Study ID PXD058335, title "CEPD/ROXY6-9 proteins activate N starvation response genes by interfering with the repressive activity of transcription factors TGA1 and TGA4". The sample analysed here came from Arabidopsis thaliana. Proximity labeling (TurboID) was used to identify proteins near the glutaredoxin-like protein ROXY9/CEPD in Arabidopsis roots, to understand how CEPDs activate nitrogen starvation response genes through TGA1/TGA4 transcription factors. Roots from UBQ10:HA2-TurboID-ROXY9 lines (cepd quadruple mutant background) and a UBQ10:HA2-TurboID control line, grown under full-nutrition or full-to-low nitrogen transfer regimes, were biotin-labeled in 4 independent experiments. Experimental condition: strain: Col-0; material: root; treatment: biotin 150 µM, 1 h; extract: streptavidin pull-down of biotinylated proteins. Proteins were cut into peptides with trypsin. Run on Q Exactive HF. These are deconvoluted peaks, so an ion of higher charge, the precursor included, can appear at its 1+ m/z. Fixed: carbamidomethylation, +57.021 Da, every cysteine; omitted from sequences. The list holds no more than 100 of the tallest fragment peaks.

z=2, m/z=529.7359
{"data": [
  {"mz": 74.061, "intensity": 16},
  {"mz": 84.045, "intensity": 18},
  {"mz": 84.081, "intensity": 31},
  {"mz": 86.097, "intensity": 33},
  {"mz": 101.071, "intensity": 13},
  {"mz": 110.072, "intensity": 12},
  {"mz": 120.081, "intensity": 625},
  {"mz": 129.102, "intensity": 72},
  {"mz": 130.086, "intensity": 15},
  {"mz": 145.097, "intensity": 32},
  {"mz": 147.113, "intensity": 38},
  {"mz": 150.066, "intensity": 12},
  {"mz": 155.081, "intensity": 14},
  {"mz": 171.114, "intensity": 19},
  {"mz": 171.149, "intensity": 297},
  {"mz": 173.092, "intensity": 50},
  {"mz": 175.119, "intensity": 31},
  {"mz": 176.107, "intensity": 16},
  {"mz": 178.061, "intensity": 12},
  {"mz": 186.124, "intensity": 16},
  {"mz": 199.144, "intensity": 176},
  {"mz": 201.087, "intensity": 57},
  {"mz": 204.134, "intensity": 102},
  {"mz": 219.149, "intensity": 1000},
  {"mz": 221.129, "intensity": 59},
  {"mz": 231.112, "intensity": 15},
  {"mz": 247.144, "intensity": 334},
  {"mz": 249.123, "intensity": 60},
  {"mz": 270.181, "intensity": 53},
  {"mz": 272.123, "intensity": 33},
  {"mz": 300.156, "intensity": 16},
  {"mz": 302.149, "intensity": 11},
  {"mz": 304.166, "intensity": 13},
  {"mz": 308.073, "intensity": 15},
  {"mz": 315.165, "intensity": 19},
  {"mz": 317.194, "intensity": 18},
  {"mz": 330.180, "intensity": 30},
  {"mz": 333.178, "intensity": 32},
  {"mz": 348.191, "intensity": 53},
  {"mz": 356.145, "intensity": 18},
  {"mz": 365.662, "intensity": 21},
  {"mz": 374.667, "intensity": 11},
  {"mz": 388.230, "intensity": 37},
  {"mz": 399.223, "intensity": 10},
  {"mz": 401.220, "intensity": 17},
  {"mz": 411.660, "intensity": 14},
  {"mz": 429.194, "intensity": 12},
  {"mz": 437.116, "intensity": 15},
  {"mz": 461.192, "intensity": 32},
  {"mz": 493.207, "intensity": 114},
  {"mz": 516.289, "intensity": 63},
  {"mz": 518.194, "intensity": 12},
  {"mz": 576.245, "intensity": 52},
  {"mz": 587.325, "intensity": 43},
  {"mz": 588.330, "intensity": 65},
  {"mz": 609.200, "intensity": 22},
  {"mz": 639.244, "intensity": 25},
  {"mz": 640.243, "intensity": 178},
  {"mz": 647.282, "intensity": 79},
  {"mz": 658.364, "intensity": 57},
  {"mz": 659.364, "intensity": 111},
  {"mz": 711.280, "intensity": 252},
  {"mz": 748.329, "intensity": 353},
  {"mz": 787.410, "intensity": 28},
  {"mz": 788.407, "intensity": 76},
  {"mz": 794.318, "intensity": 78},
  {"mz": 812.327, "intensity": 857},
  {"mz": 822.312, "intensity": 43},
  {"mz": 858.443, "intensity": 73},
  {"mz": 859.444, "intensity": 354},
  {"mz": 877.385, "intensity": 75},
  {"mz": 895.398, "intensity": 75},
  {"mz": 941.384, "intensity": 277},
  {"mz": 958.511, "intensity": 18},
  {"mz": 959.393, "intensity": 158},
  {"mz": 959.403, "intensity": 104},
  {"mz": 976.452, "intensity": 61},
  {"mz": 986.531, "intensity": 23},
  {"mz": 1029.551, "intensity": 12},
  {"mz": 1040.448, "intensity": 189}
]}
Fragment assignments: 147.113 y1 +K, 204.134 y2 +G, 333.178 y3 +E, 493.207 y4 +C, 640.243 y5 +M(+15.99), 711.280 y6 +A, 356.145 y6^2, 812.327 y7 +T, 959.393 y8 +F, 247.144 b2 +VF, 348.191 b3 +T, 129.102 y1-18, 130.086 y1-17, 186.124 y2-18, 315.165 y3-18, 576.245 y5-64, 647.282 y6-64, 748.329 y7-64, 794.318 y7-18, 895.398 y8-64, 941.384 y8-18, 330.180 b3-18, 401.220 b4-18, 219.149 a2, 145.097 internal TA-28, 155.081 internal TA-18, 173.092 internal TA, 221.129 internal FT-28, 231.112 internal FT-18, 249.123 internal FT, 308.073 internal M(+15.99)C, 437.116 internal M(+15.99)CE, 74.061 imm. T, 84.045 imm. E-18, 84.081 imm. K-17, 120.081 imm. F
Interpretation: VFTAM(+15.99)CEGK
ID confidence: secure, 99%
Modified residues: oxidation on M5 | Formula: C44H71N11O15S2 | Theoretical neutral mass: 1057.4573 Da | Precursor mass error: -0.0 ppm | Matched intensity: 68% | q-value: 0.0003 | Precursor neutral mass: 1057.457 Da | Order taken from the database: none